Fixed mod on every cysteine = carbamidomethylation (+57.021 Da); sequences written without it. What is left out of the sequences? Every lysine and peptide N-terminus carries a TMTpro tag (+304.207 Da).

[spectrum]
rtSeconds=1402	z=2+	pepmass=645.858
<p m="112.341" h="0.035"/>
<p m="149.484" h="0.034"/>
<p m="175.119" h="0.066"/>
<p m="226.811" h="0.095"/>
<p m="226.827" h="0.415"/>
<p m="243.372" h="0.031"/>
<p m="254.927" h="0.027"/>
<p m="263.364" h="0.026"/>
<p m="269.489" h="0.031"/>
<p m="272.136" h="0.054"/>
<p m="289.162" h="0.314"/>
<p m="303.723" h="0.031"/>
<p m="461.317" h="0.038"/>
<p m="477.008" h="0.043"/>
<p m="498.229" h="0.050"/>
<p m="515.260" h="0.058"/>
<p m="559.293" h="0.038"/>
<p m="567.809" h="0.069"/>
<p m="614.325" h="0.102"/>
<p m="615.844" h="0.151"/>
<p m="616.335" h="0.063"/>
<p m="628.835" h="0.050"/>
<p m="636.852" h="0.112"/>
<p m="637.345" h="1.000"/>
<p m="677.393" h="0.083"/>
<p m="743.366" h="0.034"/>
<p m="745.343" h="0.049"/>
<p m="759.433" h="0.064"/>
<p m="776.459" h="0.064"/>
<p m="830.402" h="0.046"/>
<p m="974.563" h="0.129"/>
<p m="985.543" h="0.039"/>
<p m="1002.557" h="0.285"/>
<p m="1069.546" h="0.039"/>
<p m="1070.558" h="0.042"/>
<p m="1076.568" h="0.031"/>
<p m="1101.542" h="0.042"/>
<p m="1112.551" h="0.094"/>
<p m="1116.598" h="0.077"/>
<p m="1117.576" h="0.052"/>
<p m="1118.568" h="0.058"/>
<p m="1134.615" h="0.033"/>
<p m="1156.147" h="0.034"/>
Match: RSEVPENR
P(correct): 99%
Mods: only the fixed ones; Chemical formula: C47[13C]7H92N16[15N]2O18; Monoisotopic mass: 1289.7013 Da; Explained intensity: 61%; Protein: Glutathione hydrolase proenzyme (ggt, Q6MHR2); Organism: Bdellovibrio bacteriovorus
Ion assignments: {"175.12": "y1", "272.14": "y2-NH3", "289.16": "y2", "461.32": "b1", "498.23": "y4-NH3", "515.26": "y4", "614.33": "y5", "636.85": "prec-H2O^2+", "637.35": "prec-NH3^2+", "677.39": "b3", "743.37": "y6", "759.43": "b4-NH3", "776.46": "b4", "830.40": "y7", "974.56": "a6", "1002.56": "b6", "1116.60": "b7"}

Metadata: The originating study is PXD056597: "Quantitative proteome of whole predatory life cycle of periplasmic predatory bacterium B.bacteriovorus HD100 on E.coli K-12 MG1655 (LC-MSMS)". Taxon: Bdellovibrio bacteriovorus HD100. Experimental condition: strain: HD100 and K-12 MG1655; material: cell pellet; genotype: wild type; medium: Ca/HEPES buffer. Proteins were proteolysed with trypsin. The measurements were made on Orbitrap Fusion Lumos.